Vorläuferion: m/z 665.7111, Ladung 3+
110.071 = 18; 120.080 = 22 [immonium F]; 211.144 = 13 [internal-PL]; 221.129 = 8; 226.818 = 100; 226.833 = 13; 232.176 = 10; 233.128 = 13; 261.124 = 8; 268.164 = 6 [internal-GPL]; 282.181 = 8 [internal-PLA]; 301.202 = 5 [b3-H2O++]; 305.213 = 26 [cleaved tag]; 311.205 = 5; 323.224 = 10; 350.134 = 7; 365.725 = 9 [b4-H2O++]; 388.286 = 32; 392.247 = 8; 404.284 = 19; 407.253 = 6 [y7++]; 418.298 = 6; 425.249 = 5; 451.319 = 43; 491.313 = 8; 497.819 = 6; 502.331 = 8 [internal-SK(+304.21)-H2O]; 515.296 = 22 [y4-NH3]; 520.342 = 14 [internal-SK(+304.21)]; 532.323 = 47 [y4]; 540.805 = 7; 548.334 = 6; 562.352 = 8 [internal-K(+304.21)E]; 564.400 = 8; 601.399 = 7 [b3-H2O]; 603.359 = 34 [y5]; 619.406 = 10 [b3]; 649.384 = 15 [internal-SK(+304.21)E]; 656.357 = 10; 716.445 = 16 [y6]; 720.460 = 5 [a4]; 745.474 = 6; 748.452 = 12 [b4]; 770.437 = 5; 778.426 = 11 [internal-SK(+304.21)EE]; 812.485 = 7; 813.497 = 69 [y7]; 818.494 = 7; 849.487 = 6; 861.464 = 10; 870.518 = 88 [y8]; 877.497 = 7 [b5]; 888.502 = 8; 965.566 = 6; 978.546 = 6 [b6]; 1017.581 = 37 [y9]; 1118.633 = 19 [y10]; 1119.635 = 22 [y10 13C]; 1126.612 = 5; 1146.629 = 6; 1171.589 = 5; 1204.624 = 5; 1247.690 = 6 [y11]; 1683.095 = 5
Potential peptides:
- VSK(+304.21)EETFGPLAPLFR - 99%
Molecular formula: C87[13C]7H148N20[15N]2O25
Calculated monoisotopic mass: 1994.1162 Da
Error: -2.3 ppm
Bond coverage: 9 of 14
Precursor neutral mass: 1994.111 Da

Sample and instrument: The enzyme used for digestion was trypsin. Data were collected on Orbitrap Fusion Lumos.